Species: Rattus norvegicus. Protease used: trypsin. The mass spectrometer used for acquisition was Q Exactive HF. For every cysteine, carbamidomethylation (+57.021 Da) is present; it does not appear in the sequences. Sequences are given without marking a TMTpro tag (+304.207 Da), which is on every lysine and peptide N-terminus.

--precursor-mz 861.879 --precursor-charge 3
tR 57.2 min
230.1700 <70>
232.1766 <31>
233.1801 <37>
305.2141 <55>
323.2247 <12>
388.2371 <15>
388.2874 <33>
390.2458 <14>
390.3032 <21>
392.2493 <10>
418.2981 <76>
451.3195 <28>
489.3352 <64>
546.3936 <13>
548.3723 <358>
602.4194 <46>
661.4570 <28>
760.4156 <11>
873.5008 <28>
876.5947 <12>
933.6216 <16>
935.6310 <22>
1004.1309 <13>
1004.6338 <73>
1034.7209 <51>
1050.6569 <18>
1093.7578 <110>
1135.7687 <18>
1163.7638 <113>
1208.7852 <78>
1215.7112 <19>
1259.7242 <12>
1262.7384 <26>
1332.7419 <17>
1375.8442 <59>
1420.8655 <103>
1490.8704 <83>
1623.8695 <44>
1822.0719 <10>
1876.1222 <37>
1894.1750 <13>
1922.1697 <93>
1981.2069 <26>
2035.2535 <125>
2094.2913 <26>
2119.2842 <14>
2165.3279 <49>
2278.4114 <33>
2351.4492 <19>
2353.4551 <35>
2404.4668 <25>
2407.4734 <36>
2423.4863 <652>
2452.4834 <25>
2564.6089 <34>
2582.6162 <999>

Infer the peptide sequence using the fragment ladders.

Since the precursor at m/z 861.879 has charge 3+, its neutral mass is 2582.615 Da.

y ladder (C-terminus first), start = water + proton (19.018):
y1 451.3195: +432.3017 = K(+304.21)
y2 548.3723: +97.0528 = P
y3 661.4570: +113.0847 = L/I
y4 1093.7578: +432.3008 = K(+304.21)
y5 1208.7852: +115.0274 = D
y7 1420.8655: +212.0803 = a gap (could be D + P, in either order)
Subtract the last y ion from the whole peptide (MH+): 1162.76 = a gap, not read here

b fragments, read from the N-terminus, starting with one proton (1.007):
b1 418.2981: +417.2908 = L/I with the terminal +304.21
b2 489.3352: +71.0371 = A
b3 602.4194: +113.0842 = L/I
b4 1034.7209: +432.3015 = K(+304.21)
b5 1163.7638: +129.0429 = E
b7 1375.8442: +212.0804 = a gap (could be D + P, in either order)
b8 1490.8704: +115.0262 = D

Together the steps give LALKE[212.0804 Da]DKLPK, with each open stretch written as its mass. L stands for leucine or isoleucine, which have the same mass.

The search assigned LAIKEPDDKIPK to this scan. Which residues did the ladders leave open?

PD weighs 212.080, for the gap of 212.0804.
Total: 2582.615 Da calculated, 2582.615 Da from the precursor.

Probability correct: 0.99
Peak annotations: whole tag (305.2141), a1 (390.3032), b1 (418.2981), y1 (451.3195), b2 (489.3352), y2 (548.3723), b3 (602.4194), y3 (661.4570), internal PDDK (760.4156), internal PDDKI (873.5008), b4 (1034.7209), y4 (1093.7578), a5 (1135.7687), b5 (1163.7638), y5 (1208.7852), b7 (1375.8442), y7 (1420.8655), b8 (1490.8704)